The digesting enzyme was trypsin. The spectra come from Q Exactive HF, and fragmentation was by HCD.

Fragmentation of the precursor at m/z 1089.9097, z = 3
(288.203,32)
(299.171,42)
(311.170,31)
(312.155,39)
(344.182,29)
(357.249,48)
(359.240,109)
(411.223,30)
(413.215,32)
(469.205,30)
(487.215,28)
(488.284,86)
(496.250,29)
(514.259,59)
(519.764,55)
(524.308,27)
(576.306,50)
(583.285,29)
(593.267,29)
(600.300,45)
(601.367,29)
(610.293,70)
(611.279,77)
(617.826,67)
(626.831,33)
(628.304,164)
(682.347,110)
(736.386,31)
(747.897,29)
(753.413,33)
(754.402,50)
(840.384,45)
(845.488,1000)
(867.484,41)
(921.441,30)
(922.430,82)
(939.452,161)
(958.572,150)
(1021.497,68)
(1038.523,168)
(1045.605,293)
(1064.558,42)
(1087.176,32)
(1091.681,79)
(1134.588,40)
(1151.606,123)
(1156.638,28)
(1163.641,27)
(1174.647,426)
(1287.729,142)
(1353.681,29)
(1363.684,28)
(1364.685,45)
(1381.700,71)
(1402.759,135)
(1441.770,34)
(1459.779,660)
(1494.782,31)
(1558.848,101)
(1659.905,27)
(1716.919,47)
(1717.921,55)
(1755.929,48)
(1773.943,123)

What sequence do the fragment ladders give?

The 3+ precursor ion, m/z 1089.9097, has neutral mass 3266.707 Da.

y series (read from the C-terminus; start 19.018, water plus a proton):
y2 288.203: +269.185 = a gap that could be L/I + R
y3 359.240: +71.037 = A
y4 488.284: +129.044 = E
y5 601.367: +113.083 = L/I
y7 845.488: +244.121 = a gap that could be F + P, or L/I + M
y8 958.572: +113.084 = L/I
y9 1045.605: +87.033 = S
y10 1174.647: +129.042 = E
y11 1287.729: +113.082 = L/I
y12 1402.759: +115.030 = D
y13 1459.779: +57.020 = G
y14 1558.848: +99.069 = V
y15 1659.905: +101.057 = T
y16 1716.919: +57.014 = G
y17 1773.943: +57.024 = G
Beyond the last y ion, up to the whole peptide (MH+): 1493.77 = residues not identified by this step

From a start of one proton (1.007), the b ions read from the N-terminal end:
b 299.171: +298.164 = residues not identified by this step
b 413.215: +114.044 = N
b 514.259: +101.044 = T
b 628.304: +114.045 = N
b 840.384: +212.080 = a gap that could be D + P
b 939.452: +99.068 = V
b 1038.523: +99.071 = V
b 1151.606: +113.083 = L/I
b 1381.700: +230.094 = a gap that could be E + T, or M + V
b 1494.782: +113.082 = L/I

Reading, N- to C-terminus: [gap 298.164]NTN[gap 212.080]VVL[gap 230.094]LGGTVGDLESL[gap 244.121]LEA[gap 269.185] (unresolved stretches are given as masses). L stands for leucine or isoleucine, which have the same mass.

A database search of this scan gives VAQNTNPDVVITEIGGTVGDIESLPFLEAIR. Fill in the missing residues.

The gap of 298.164 is VAQ, calculated 298.164.
The gap of 212.080 is PD, calculated 212.080.
The gap of 230.094 is TE, calculated 230.090.
The gap of 244.121 is PF, calculated 244.121.
The gap of 269.185 is IR, calculated 269.185.
Peptide mass: 3266.703 Da (calculated).

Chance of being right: 0.99
Peak assignments: y2 at 288.20, y3 at 359.24, y4 at 488.28, y5 at 601.37, y7 at 845.49, y8 at 958.57, y9 at 1045.61, y10 at 1174.65, y11 at 1287.73, y12 at 1402.76, y13 at 1459.78, y14 at 1558.85, y15 at 1659.91, y16 at 1716.92, y17 at 1773.94, b3 at 299.17, b4 at 413.22, b5 at 514.26, b6 at 628.30, b8 at 840.38, b9 at 939.45, b10 at 1038.52, b11 at 1151.61, b13 at 1381.70, b14 at 1494.78, y10-H2O at 1156.64, y13-H2O at 1441.77, y17-H2O at 1755.93, b5-H2O at 496.25, b6-H2O at 610.29, b6-NH3 at 611.28, b9-H2O at 921.44, b9-NH3 at 922.43, b10-NH3 at 1021.50, b11-NH3 at 1134.59, b13-H2O at 1363.68, int(PDV) at 312.16, int(ITE) at 344.18, int(PDVV) at 411.22, int(PDVVI) at 524.31, b13-H2O M+1 at 1364.69, y16 M+1 at 1717.92